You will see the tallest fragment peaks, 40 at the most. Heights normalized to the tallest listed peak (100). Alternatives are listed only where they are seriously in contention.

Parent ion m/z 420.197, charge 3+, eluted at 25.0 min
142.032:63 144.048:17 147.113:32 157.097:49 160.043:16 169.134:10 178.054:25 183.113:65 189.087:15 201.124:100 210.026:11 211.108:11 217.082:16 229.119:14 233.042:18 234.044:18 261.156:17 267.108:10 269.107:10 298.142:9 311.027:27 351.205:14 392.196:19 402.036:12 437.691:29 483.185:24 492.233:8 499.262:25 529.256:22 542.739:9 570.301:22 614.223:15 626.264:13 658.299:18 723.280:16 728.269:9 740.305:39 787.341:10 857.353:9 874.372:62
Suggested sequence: GVEVSEEHMNK
Confidence: 0.99
Close rivals: nothing close
Molecular formula: C51H83N15O20S; Calculated mass: 1257.5660 Da; Bonds covered: 8 of 10; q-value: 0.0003; Residues the ladder does not order: G1-V2, E3-V4
Peak labels: 147.113 = y1 +K, 261.156 = y2 +N, 392.196 = y3 +M, 529.256 = y4 +H, 658.299 = y5 +E, 787.341 = y6 +E, 874.372 = y7 +S, 437.691 = y7 2+, 157.097 = b2 +GV, 857.353 = y7-NH3, 542.739 = y9-H2O 2+, 483.185 = int SEEH

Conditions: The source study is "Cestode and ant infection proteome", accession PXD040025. Sample organism: Temnothorax nylanderi. Enzymatic digestion was performed using trypsin. Instrument used: Q Exactive HF. Fragmentation used: HCD.